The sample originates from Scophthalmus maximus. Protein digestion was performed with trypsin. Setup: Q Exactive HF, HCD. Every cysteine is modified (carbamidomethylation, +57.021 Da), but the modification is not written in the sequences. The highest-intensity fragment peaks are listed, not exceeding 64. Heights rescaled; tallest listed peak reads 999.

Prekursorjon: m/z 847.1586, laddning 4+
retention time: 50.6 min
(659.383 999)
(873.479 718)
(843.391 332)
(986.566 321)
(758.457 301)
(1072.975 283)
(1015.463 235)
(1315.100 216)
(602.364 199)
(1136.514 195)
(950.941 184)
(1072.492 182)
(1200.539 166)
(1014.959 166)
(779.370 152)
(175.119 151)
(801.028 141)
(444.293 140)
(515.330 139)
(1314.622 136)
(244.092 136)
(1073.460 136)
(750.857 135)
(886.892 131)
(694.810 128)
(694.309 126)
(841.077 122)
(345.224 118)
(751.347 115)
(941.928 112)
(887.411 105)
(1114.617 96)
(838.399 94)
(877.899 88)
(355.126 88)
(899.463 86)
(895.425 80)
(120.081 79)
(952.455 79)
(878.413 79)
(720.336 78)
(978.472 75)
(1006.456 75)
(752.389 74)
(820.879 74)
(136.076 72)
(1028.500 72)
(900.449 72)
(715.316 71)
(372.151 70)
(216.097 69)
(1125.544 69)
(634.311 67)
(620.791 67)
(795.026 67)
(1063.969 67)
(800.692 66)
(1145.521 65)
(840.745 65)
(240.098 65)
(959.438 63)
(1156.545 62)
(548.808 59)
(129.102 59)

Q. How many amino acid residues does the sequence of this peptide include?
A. A total of 30 residues.

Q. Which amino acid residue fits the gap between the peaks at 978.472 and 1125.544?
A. Taking the difference yields 147.072, in agreement with phenylalanine (F), residue mass 147.068.

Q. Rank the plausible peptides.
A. INEAYHHLFDM[+15.9949]LGQSQQDQQLDVGSAVAVR
Reliability: 99%

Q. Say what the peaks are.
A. 120.081 F immonium | 136.076 Y immonium | 175.119 y1 | 216.097 int. QS | 244.092 int. NE | 345.224 y3 | 372.151 int. QQD | 444.293 y4 | 515.330 y5 | 548.808 y11-H2O 2+ | 602.364 y6 | 620.791 b10 2+ | 659.383 y7 | 694.309 b11 2+ | 694.810 b11 2+ isotope | 715.316 b18 3+ | 750.857 b12 2+ | 758.457 y8 | 779.370 b13 2+ | 800.692 b20 3+ | 801.028 b20 3+ isotope | 838.399 b21 3+ | 843.391 b14 2+ | 873.479 y9 | 877.899 b15-H2O 2+ | 886.892 b15 2+ | 941.928 b16-H2O 2+ | 950.941 b16 2+ | 978.472 b8 | 986.566 y10 | 1006.456 b17-NH3 2+ | 1014.959 b17 2+ | 1015.463 b17 2+ isotope | 1063.969 b18-NH3 2+ | 1072.492 b18 2+ | 1114.617 y11 | 1125.544 b9 | 1136.514 b19 2+ | 1200.539 b20 2+

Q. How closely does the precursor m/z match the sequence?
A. Calc. m/z 847.1612, error -3.1 ppm.

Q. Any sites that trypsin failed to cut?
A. No.

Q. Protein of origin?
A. Serpin domain-containing protein (F2P81_023823, A0A6A4RMV6), residues 236 to 265; number of other genes with the same peptide: 2.